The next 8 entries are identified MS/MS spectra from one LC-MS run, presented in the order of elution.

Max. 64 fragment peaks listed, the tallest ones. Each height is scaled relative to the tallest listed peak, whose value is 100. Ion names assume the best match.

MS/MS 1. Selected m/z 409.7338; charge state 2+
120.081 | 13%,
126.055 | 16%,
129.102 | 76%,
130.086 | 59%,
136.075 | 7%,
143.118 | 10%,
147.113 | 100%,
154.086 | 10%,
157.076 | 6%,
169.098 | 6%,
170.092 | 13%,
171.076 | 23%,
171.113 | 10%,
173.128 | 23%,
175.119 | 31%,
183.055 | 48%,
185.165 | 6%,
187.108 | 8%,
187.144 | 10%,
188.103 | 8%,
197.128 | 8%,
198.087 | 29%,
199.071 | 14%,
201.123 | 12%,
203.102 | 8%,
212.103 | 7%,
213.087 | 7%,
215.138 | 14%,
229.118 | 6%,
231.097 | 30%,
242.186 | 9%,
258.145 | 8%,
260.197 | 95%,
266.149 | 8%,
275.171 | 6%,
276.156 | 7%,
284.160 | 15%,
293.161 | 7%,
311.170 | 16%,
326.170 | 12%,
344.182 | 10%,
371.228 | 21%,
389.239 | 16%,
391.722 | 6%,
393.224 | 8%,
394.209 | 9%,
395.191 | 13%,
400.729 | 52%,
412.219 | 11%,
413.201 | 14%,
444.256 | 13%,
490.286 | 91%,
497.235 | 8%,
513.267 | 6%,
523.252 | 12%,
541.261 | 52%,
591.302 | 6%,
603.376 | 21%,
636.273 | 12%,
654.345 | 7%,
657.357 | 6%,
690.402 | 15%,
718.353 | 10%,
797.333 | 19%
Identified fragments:
147.113  y1+
260.197  y2+
389.239  y3+
490.286  y4+
603.376  y5+
690.402  y6+
129.102  y1-H2O+
130.086  y1-NH3+
242.186  y2-H2O+
371.228  y3-H2O+
198.087  b2-H2O+
199.071  b2-NH3+
311.170  b3-H2O+
412.219  b4-H2O+
413.201  b4-NH3+
541.261  b5-H2O+
654.345  b6-H2O+
188.103  a2+
400.729  precursor-H2O++
173.128  int. SI-CO
187.144  int. IT-CO
197.128  int. IT-H2O
201.123  int. SI
203.102  int. TE-CO
213.087  int. TE-H2O
215.138  int. IT
231.097  int. TE
326.170  int. ITE-H2O
344.182  int. ITE
Best candidate: QSITELK, 0.99
Molecular formula: C35H63N9O13
Monoisotopic mass: 817.4545 Da
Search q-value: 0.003
Protein: Glutamyl-tRNA(Gln) amidotransferase subunit B, chloroplastic/mitochondrial (GATB, A0A176WMY5)
Protein's organism: Marchantia polymorpha
Order not shown by the fragments: none

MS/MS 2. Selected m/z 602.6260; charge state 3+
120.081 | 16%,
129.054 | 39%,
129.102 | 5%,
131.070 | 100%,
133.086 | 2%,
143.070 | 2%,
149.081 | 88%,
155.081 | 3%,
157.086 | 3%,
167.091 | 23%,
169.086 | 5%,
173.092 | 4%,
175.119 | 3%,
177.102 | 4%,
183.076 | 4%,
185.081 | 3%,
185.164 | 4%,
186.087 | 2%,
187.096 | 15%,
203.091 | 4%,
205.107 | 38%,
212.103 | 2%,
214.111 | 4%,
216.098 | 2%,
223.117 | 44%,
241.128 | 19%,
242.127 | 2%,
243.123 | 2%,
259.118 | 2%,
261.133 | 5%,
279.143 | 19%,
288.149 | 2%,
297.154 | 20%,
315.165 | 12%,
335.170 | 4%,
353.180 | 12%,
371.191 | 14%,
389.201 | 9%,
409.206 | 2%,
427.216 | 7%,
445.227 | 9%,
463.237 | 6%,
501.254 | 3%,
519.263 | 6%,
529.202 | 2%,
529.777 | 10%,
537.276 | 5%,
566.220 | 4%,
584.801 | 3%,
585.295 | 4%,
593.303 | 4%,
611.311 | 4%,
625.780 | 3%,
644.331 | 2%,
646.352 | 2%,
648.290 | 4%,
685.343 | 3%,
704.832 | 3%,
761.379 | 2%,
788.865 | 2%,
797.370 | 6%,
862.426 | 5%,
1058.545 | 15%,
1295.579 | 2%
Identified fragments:
175.119  y1+
646.352  y5+
761.379  y6+
862.426  y7+
1058.545  y9+
529.777  y9++
644.331  y11++
315.165  y5-NH3++
584.801  y10-H2O++
585.295  y10-NH3++
183.076  b2-H2O+
173.092  a2+
120.081  immonium F
Best candidate: EAGFNTQPVTDKEVDR, 0.90
Molecular formula: C76H120N22O29
Monoisotopic mass: 1804.8592 Da
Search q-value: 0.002
Protein: Pentacotripeptide-repeat region of PRORP domain-containing protein (AXG93_4102s1040, A0A176VYQ6)
Protein's organism: Marchantia polymorpha
Order not shown by the fragments: E1-N5, T6-Q7, P8-V9, K12-D15

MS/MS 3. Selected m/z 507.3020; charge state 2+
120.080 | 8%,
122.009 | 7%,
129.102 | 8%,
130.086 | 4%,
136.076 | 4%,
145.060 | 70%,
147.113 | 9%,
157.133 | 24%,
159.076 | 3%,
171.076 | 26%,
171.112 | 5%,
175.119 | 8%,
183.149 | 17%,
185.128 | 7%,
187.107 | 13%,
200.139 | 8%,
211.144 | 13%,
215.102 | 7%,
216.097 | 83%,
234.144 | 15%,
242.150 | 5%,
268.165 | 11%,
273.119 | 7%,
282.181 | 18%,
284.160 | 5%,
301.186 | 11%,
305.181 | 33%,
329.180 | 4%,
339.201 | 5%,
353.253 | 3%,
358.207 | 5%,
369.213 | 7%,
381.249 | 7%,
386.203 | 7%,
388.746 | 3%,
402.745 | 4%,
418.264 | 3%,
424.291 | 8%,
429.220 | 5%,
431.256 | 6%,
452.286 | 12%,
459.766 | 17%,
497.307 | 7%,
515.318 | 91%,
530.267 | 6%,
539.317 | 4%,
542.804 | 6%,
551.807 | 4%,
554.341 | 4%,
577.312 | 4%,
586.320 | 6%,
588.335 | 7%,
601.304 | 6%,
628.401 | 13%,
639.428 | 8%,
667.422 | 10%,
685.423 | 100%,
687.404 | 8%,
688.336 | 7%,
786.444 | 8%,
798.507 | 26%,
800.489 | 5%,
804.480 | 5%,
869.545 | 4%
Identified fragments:
147.113  y1+
234.144  y2+
305.181  y3+
418.264  y4+
515.318  y5+
628.401  y6+
685.423  y7+
798.507  y8+
869.545  y9+
145.060  b2+
216.097  b3+
329.180  b4+
386.203  b5+
129.102  y1-H2O+
130.086  y1-NH3+
497.307  y5-H2O+
301.186  a4+
358.207  a5+
157.133  int. AI-CO
159.076  int. AS
171.112  int. IG
183.149  int. LP-CO
185.128  int. AI
211.144  int. LP
242.150  int. GAI
268.165  int. GLP
282.181  int. PIA
369.213  int. PIAS
381.249  int. IGLP
Best candidate: SGAIGLPIASK, 0.99
Molecular formula: C45H80N12O14
Monoisotopic mass: 1012.5917 Da
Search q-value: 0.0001
Order not shown by the fragments: S1-G2

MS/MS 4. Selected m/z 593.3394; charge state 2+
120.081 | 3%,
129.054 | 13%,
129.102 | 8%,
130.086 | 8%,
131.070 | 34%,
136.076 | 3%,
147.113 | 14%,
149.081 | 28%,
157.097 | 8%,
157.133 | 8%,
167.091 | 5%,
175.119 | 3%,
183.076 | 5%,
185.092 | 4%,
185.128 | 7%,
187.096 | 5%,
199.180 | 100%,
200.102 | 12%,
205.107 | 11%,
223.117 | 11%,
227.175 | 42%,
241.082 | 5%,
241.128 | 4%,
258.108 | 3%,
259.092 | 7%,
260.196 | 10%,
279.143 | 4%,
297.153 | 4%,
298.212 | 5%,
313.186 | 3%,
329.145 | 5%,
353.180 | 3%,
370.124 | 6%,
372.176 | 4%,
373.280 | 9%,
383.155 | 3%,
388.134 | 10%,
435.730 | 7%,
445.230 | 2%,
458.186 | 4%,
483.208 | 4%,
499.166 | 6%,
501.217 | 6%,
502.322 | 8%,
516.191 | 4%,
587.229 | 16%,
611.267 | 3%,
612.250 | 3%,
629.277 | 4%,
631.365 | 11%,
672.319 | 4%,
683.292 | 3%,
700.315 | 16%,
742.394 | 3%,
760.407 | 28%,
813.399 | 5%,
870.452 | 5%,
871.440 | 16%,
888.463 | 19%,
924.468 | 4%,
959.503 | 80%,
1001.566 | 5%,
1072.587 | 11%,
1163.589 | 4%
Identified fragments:
147.113  y1+
260.196  y2+
373.280  y3+
502.322  y4+
631.365  y5+
760.407  y6+
888.463  y7+
959.503  y8+
1072.587  y9+
227.175  b2+
298.212  b3+
813.399  b7+
129.102  y1-H2O+
130.086  y1-NH3+
742.394  y6-H2O+
870.452  y7-H2O+
871.440  y7-NH3+
435.730  y7-H2O++
199.180  a2+
157.133  int. LA-CO
185.128  int. LA
200.102  int. AQ
241.082  int. EE-H2O
258.108  int. QE
259.092  int. EE
313.186  int. LAQ
329.145  int. AQE
370.124  int. EEE-H2O
372.176  int. EEI
388.134  int. EEE
458.186  int. AQEE
501.217  int. EEEI
516.191  int. QEEE
Best candidate: LLAQEEEIIK, 0.99
Molecular formula: C53H92N12O18
Monoisotopic mass: 1184.6653 Da
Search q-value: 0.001
Order not shown by the fragments: none

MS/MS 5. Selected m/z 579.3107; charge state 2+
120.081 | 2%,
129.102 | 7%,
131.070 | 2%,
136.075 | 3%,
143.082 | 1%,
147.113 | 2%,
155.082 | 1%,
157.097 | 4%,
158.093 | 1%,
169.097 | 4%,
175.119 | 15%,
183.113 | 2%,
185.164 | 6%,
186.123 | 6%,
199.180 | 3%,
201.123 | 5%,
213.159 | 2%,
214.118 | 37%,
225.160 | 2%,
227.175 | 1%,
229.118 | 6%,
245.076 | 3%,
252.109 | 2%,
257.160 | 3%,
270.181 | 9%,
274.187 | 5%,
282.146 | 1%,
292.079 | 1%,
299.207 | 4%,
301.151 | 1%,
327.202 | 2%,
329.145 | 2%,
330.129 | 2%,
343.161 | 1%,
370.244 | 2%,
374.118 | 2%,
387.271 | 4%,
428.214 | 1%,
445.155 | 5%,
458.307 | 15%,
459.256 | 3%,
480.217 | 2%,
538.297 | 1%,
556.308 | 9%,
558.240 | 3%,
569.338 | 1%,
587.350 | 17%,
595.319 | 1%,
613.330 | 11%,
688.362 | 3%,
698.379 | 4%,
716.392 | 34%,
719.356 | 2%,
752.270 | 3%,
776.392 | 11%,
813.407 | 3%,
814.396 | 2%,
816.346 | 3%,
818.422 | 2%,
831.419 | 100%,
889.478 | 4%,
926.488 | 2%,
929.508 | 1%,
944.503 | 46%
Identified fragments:
175.119  y1+
274.187  y2+
387.271  y3+
458.307  y4+
587.350  y5+
716.392  y6+
831.419  y7+
944.503  y8+
214.118  b3+
327.202  b4+
158.093  y1-NH3+
257.160  y2-NH3+
370.244  y3-NH3+
569.338  y5-H2O+
698.379  y6-H2O+
813.407  y7-H2O+
814.396  y7-NH3+
926.488  y8-H2O+
186.123  a3+
299.207  a4+
129.102  int. GV-CO
157.097  int. GV
185.164  int. VI-CO
201.123  int. ID-CO
213.159  int. VI
229.118  int. ID
245.076  int. DE
270.181  int. GVI
330.129  int. EEA
374.118  int. DEE
445.155  int. DEEA
Best candidate: GGVIDEEALVR, 0.99
Molecular formula: C49H84N14O18
Monoisotopic mass: 1156.6088 Da
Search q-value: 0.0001
Protein: D-3-phosphoglycerate dehydrogenase (AXG93_1333s1150, A0A176WQX5)
Protein's organism: Marchantia polymorpha
Order not shown by the fragments: G1-V3

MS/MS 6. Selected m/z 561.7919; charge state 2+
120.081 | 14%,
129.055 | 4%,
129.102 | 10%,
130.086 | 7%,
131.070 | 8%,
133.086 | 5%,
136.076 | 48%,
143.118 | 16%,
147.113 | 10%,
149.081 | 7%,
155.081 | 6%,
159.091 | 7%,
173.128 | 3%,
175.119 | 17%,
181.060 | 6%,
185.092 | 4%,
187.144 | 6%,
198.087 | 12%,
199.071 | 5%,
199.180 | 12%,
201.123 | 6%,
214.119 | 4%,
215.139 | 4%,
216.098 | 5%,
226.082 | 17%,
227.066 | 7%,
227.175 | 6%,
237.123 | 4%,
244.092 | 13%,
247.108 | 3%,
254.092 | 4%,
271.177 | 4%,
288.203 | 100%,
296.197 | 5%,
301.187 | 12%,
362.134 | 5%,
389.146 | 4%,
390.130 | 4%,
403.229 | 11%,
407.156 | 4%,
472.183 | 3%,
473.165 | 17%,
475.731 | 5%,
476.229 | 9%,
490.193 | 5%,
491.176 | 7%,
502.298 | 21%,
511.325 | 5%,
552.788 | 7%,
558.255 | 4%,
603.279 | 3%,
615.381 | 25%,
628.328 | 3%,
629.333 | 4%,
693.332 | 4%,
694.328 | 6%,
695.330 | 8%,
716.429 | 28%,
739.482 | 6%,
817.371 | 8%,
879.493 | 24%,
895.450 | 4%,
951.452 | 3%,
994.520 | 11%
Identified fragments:
175.119  y1+
288.203  y2+
403.229  y3+
502.298  y4+
615.381  y5+
716.429  y6+
879.493  y7+
994.520  y8+
244.092  b2+
407.156  b3+
271.177  y2-NH3+
226.082  b2-H2O+
227.066  b2-NH3+
389.146  b3-H2O+
390.130  b3-NH3+
490.193  b4-H2O+
491.176  b4-NH3+
603.279  b5-H2O+
817.371  b7-H2O+
216.098  a2+
552.788  precursor-H2O++
187.144  int. TI-CO
215.139  int. TI
136.076  immonium Y
Best candidate: QDYTIVDIR, 0.99
Molecular formula: C49H79N13O17
Monoisotopic mass: 1121.5717 Da
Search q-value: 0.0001
Order not shown by the fragments: none

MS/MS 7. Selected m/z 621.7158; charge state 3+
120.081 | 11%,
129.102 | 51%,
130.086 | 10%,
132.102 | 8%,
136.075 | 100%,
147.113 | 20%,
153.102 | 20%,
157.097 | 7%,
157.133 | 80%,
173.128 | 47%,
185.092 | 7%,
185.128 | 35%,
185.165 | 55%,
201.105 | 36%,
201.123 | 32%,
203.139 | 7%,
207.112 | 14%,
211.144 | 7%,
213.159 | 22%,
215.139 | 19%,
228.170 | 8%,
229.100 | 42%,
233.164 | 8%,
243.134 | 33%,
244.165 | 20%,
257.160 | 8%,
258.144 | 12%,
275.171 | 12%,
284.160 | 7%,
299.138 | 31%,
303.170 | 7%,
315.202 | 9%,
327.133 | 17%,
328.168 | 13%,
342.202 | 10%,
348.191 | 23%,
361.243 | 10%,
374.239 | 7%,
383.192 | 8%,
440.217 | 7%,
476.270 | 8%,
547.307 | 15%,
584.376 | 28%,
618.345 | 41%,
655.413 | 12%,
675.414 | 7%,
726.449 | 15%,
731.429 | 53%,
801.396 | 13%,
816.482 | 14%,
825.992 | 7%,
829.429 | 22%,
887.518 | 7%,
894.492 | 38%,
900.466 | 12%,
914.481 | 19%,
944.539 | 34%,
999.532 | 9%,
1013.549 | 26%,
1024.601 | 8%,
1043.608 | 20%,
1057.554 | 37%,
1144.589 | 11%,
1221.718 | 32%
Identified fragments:
147.113  y1+
275.171  y2+
374.239  y3+
244.165  y4++
584.376  y5+
655.413  y6+
726.449  y7+
1221.718  y12+
675.414  y13++
825.992  y16++
213.159  b2+
1024.601  b10+
129.102  y1-H2O+
130.086  y1-NH3+
257.160  y2-H2O+
258.144  y2-NH3+
185.165  a2+
Best candidate: VLTTVKPGIDIAAPLVQK, 0.99
Molecular formula: C86H151N21O24
Monoisotopic mass: 1862.1241 Da
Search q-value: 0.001
Order not shown by the fragments: V1-L2, T3-V5, P7-D10
Looks chimeric with: AIYYLAADTIK (2+), giving b2+ 185.128, b3+ 348.191, y3+ 361.243, y4+ 476.270, y5+ 547.307, y6+ 618.345, y7+ 731.429, y8+ 894.492, y9+ 1057.554

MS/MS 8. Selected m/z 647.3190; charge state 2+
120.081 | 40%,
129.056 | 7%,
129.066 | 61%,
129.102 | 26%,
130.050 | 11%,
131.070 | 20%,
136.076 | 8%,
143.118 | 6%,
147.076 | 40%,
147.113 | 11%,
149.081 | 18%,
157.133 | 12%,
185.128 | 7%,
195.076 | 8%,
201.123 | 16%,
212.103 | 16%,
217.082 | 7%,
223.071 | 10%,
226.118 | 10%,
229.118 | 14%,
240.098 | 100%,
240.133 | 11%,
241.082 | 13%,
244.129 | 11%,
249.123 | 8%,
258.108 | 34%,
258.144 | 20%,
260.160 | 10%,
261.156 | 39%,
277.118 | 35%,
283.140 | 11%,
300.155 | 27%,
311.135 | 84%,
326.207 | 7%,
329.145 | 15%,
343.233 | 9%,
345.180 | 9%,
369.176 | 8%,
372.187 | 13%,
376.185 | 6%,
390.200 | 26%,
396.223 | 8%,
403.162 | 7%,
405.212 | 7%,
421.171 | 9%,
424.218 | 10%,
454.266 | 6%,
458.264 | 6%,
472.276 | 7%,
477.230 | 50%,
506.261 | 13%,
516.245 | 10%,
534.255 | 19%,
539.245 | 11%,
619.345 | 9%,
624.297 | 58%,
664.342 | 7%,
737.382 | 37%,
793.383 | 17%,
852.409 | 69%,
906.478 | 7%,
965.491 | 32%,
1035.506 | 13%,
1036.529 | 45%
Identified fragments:
147.113  y1+
261.156  y2+
390.200  y3+
477.230  y4+
624.297  y5+
737.382  y6+
852.409  y7+
965.491  y8+
1036.529  y9+
258.108  b2+
329.145  b3+
129.102  y1-H2O+
244.129  y2-NH3+
372.187  y3-H2O+
240.098  b2-H2O+
241.082  b2-NH3+
311.135  b3-H2O+
424.218  b4-H2O+
539.245  b5-H2O+
157.133  int. AL-CO
185.128  int. AL
201.123  int. LD-CO
217.082  int. SE
229.118  int. LD
300.155  int. ALD
376.185  int. DIF
120.081  immonium F
Best candidate: EQALDIFSENK, 0.99
Molecular formula: C56H88N14O21
Monoisotopic mass: 1292.6248 Da
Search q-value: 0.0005
Order not shown by the fragments: E1-Q2

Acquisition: Source species: Marchantia polymorpha. Proteolysis: trypsin. Run on Orbitrap Exploris 480, fragmented with HCD.